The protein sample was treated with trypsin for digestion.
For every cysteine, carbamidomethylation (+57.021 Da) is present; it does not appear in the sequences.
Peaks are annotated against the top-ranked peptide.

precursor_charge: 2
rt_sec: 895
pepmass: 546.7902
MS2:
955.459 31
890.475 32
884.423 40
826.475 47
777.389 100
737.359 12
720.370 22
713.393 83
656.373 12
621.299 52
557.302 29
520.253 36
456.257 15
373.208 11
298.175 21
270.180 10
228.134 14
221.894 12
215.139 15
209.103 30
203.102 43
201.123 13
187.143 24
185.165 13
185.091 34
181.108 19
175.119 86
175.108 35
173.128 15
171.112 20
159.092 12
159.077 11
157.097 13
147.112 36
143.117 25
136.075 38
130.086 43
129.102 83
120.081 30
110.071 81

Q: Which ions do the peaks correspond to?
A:
- y1, 175.119
- y4, 520.253
- y5, 621.299
- y6, 720.370
- y7, 777.389
- y8, 890.475
- b2, 203.102
- b4, 373.208
- y4-CH4SO, 456.257
- y5-CH4SO, 557.302
- y6-CH4SO, 656.373
- y7-CH4SO, 713.393
- y8-CH4SO, 826.475
- b2-H2O, 185.091
- b3-H2O, 298.175
- a2, 175.108
- internal IGV, 270.180

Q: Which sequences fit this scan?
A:
- TTIGVTPM(+15.99)TR [high]

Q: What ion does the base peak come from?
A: m/z 777.389 corresponds to y7, i.e. the last 7 residues (GVTPMTR), charge 1+.